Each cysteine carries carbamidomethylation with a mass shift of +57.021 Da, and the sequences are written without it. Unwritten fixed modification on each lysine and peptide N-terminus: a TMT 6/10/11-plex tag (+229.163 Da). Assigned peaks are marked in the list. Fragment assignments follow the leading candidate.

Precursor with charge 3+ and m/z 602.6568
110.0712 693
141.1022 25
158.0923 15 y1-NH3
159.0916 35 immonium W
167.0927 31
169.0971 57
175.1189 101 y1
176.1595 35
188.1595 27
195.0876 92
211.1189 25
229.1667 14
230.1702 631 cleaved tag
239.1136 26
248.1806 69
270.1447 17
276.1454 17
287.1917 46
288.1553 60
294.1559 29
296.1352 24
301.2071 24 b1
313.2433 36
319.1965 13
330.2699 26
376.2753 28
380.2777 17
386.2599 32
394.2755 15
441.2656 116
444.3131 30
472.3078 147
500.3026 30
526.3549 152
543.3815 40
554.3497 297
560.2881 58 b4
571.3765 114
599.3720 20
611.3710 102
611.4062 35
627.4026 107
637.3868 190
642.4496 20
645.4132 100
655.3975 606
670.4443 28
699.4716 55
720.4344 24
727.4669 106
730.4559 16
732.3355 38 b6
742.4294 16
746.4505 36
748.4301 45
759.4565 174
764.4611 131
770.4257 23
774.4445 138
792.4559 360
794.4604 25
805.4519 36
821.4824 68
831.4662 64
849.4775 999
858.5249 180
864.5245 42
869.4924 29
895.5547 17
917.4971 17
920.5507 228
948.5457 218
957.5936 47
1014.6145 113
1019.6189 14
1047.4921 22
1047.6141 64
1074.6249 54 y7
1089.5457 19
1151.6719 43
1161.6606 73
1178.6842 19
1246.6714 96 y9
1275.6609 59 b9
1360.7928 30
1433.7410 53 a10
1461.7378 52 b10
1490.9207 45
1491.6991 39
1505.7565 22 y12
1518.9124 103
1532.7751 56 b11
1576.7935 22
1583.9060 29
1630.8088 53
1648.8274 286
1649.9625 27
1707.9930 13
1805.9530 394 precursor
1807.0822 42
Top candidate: ASGDGDKDAWAVR
How sure: about even, 55%

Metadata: Sample source (organism): Homo sapiens. Biopsies lysed in 8 M urea, homogenized, reduced/alkylated, trypsin digested, TMT-11plex labelled and pooled; offline reverse-phase fractionation (discovery cohort); TiO2 phosphopeptide enrichment; Easy nLC 1200 nanoflow LC on Q Exactive HF-X, HCD; MaxQuant search. Sample conditions: material: esophageal biopsy; multiplexed: Barrett's esophagus, paired adjacent normal and non-Barrett's control biopsies. Proteins were digested with trypsin. Acquired on Q Exactive HF-X. These are deconvoluted peaks, so an ion of higher charge, the precursor included, can appear at its 1+ m/z.